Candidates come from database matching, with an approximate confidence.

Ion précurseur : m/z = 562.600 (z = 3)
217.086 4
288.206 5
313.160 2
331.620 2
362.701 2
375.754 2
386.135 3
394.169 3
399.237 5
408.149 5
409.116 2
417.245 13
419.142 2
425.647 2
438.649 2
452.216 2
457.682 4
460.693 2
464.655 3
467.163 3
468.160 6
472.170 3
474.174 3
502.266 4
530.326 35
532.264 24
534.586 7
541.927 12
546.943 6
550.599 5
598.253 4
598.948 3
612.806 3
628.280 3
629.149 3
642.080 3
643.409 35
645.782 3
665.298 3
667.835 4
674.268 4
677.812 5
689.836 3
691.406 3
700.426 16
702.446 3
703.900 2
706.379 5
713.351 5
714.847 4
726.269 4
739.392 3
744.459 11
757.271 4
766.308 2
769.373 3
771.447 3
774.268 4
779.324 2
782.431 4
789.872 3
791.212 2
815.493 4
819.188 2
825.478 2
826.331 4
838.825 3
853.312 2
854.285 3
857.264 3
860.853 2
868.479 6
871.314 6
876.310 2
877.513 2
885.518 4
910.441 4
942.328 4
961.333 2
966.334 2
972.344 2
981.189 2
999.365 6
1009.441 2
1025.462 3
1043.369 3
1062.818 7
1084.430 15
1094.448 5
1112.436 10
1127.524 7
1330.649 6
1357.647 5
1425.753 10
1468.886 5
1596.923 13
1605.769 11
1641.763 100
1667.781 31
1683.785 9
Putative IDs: {"SEADSDKNATILELR and an aluminium ion in place of three protons (+23.958 Da), position not fixed by the fragments": "90%"}
Protein: Desmoplakin (DSP, P15924); Location: 1739-1753
What each peak is: {"y4": 530.326, "y5": 643.409, "y3": 417.245, "y6": 744.459, "b8": 871.314, "y2": 288.206, "y3-H2O": 399.237, "y7": 815.493, "b2": 217.086, "b9": 942.328, "b7": 757.271, "b8-NH3": 854.285, "b10": 1043.369}

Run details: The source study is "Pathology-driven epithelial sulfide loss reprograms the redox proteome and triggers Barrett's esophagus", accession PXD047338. This sample is of Homo sapiens origin. Experimental condition: material: esophageal biopsy. The enzyme used for digestion was trypsin. The instrument used was timsTOF Pro 2.